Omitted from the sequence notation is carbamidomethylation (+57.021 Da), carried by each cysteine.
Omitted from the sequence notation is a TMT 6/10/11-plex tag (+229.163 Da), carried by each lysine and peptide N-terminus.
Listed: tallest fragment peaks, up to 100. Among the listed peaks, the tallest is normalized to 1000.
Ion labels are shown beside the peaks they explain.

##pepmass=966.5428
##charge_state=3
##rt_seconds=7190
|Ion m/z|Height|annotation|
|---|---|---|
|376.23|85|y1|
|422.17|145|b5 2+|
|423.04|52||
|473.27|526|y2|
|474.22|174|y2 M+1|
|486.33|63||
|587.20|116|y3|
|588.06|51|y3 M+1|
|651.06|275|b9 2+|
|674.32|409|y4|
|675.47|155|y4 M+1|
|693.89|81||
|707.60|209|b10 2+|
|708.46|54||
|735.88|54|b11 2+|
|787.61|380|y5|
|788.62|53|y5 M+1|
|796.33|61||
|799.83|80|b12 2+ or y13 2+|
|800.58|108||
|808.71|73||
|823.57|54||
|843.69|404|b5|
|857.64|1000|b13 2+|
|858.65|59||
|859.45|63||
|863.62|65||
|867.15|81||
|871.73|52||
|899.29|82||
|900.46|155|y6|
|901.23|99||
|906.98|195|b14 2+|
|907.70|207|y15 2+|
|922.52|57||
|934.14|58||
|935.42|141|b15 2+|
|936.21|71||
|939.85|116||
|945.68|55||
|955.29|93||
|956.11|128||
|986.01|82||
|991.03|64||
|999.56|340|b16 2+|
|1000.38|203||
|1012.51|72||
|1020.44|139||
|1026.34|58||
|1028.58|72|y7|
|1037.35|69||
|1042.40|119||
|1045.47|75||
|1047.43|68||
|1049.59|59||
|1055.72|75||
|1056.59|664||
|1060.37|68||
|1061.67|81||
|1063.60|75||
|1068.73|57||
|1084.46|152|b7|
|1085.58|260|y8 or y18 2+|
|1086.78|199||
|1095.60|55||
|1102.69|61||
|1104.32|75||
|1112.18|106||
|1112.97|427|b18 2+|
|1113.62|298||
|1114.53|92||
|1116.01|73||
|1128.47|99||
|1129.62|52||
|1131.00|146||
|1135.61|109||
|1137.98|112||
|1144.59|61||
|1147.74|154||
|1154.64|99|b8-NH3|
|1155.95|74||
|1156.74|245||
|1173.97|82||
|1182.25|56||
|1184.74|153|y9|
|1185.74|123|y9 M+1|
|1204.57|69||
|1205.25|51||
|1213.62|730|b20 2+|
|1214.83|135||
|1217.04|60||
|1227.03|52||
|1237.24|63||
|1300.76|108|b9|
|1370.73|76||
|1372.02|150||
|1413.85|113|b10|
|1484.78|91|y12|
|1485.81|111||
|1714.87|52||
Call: RQTLDQLSEIGQDVGQLLSNPK, very strong, 99%
Modified residues: only the fixed ones
Calculated monoisotopic mass: 2896.6024 Da
Mass error: +1.4 ppm
Explained intensity: 53%
Backbone bonds with an ion: 14 of 21
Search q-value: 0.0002
From protein: Utrophin (Utrn, E9Q6R7)
Protein's organism: Mus musculus

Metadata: The sample under study is from Mus musculus. Liver proteomes from male and female mice of 58 Collaborative Cross inbred strains were profiled to study genetic and sex regulation of protein abundance and map protein QTLs. Samples were multiplexed in twelve TMT11plex sets with a pooled reference channel, each fractionated before LC-MS/MS. Experimental condition: material: liver; strain: Collaborative Cross inbred strains (mixed); mixed: 10 Collaborative Cross mice of both sexes plus pooled reference channel. Enzyme: trypsin. Instrument and fragmentation method: Orbitrap Fusion Lumos, CID. Fragments were measured at unit resolution, so match them within 0.5 m/z.